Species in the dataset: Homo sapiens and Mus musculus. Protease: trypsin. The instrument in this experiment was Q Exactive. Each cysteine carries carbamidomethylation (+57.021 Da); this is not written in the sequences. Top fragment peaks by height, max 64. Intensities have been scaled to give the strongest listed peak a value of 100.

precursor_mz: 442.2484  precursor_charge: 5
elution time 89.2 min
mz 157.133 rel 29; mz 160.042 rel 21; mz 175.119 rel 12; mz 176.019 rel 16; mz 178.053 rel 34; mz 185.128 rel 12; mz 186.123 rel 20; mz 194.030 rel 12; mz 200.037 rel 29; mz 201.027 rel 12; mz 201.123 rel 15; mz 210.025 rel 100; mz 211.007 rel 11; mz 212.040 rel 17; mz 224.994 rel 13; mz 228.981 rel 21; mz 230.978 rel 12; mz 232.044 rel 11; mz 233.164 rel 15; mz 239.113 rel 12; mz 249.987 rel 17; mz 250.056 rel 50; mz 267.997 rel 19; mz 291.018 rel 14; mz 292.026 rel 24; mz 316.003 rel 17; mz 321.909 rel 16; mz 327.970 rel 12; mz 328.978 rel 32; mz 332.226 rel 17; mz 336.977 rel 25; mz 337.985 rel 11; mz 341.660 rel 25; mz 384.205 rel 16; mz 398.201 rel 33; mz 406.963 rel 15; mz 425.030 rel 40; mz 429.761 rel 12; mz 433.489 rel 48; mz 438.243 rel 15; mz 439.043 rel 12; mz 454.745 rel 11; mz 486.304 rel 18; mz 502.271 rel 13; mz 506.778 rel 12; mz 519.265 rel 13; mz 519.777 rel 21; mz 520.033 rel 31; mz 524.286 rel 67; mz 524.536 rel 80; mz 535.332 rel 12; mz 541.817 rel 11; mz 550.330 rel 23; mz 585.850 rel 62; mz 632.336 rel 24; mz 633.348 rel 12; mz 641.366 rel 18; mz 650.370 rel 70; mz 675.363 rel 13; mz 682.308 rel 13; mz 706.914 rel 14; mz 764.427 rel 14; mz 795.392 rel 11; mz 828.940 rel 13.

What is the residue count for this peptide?
Residues: 19.

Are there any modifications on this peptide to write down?
Nope.

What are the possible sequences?
IAKTHEDIEAQIREIQGKK, probability 0.99

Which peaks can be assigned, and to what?
a2 at 157.133 | b2 at 185.128 | y3 at 332.226 | b7^2 at 398.201 | y7^2 at 429.761 | internal AKTH at 438.243 | b8^2 at 454.745 | y8^2 at 486.304 | b9^2 at 519.265 | y9-NH3^2 at 541.817 | y9^2 at 550.330 | y10^2 at 585.850 | y16^3 at 632.336 | y11-H2O^2 at 641.366 | y11^2 at 650.370 | b12^2 at 675.363 | y12^2 at 706.914 | y13^2 at 764.427 | b7 at 795.392 | y14^2 at 828.940

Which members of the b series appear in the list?
b2, b7, b8, b9 and b12.

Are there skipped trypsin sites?
Uncut after K3, R13 and K18; total 3.